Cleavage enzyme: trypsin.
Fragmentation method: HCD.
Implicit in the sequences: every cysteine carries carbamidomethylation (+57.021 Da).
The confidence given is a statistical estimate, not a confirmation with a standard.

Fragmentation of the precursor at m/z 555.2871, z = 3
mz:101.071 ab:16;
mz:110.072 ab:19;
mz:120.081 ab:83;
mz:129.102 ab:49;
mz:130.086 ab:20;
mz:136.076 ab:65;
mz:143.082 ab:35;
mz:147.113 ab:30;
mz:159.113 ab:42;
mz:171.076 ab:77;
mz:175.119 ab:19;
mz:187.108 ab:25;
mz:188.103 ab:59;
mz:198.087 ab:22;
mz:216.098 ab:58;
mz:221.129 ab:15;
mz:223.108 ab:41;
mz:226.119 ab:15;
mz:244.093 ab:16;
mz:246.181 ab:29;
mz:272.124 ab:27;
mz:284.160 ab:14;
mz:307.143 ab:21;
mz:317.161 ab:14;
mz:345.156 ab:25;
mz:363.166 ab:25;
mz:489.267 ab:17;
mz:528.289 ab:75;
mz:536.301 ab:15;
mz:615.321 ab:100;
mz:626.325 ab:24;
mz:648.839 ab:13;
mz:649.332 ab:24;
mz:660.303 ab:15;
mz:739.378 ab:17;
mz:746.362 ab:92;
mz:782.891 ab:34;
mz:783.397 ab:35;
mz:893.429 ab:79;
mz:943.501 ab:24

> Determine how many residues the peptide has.
Peptide length = 14 residues.

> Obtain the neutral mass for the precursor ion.
Taking the proton mass 1.00728 off the m/z and then multiplying by 3 gives 1662.839 Da.

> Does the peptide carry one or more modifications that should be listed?
No.

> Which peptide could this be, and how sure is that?
VSYQDKGFLHNEVK - 0.99

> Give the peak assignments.
Imm-Q 101.07, Imm-H 110.07, Imm-F 120.08, y1-H2O 129.10, y1-NH3 130.09, Imm-Y 136.08, y1 147.11, a2 159.11, b2 187.11, y2 246.18, y4 489.27, y9 2+ 536.30, y5 626.33, y11-H2O 2+ 648.84, y11-NH3 2+ 649.33, y12 2+ 739.38, y13 2+ 782.89, y13 2+ 13C 783.40, y8 943.50

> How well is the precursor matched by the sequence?
Calculated m/z 555.2861 implies an error of +1.7 ppm.